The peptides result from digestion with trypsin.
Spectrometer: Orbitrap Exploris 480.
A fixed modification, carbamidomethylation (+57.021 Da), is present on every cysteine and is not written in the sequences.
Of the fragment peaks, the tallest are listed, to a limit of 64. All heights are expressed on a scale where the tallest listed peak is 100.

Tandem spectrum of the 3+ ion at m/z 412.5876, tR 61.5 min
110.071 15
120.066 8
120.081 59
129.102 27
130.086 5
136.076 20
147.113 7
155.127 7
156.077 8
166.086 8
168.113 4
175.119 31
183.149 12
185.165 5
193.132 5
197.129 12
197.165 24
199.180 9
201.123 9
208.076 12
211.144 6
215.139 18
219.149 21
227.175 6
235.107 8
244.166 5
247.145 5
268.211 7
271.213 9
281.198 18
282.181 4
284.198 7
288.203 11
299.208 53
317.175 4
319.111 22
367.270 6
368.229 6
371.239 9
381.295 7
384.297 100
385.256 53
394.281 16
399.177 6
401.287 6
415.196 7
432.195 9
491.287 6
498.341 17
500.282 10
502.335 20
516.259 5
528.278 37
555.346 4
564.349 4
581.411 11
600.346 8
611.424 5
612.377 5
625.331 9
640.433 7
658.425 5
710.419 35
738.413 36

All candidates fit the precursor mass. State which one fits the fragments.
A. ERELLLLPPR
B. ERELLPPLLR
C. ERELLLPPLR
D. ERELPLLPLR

Candidate D, ERELPLLPLR. Tally of matched b and y ions: 3 for A, 7 for B, 6 for C and 10 for D.

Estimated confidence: secure, 99%
Peak labels: 175.119 is y1, 288.203 is y2, 385.256 is y3, 193.132 is y3^2+, 498.341 is y4, 611.424 is y5, 415.196 is b3, 528.278 is b4, 625.331 is b5, 738.413 is b6, 368.229 is y3-NH3, 500.282 is a4, 710.419 is a6